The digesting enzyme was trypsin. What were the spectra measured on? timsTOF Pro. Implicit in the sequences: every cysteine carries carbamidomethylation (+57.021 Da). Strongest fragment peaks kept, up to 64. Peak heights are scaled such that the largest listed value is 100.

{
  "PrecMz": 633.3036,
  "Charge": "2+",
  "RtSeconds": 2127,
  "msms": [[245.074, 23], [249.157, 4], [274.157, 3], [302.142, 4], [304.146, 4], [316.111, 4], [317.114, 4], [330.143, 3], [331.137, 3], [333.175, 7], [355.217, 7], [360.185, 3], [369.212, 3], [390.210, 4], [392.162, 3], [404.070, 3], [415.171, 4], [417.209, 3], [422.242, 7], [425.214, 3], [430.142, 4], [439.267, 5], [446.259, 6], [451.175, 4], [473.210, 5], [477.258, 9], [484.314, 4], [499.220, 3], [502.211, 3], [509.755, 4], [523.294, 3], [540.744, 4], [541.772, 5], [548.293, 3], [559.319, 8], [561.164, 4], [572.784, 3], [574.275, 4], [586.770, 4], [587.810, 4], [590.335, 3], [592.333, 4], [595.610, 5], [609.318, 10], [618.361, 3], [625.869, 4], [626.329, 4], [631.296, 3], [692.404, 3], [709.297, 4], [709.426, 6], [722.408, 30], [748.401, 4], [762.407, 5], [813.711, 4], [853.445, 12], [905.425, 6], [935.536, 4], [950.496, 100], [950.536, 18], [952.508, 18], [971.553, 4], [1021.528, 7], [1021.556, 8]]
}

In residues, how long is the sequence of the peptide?
11 residues.

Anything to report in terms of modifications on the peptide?
Modifications to report: none.

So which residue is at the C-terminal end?
K = lysine.

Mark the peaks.
333.175 is y3 +GEK, 446.259 is y4 +I, 609.318 is y5 +Y, 722.408 is y6 +L, 853.445 is y7 +M, 950.496 is y8 +P, 1021.528 is y9 +A, 245.074 is b2 +DE, 316.111 is b3 +A

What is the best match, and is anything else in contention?
DEAPMLYIGEK
Est. probability: 99%

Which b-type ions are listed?
b2 and b3.

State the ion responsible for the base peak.
Peak at m/z 950.496, assigned y8: the last 8 residues (PMLYIGEK), charge 1+.

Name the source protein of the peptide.
Fructose-1,6-bisphosphatase (glpX, A0A0H3C840), residues 66 to 76.

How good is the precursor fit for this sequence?
Calculated m/z: 633.3077; error: -6.5 ppm.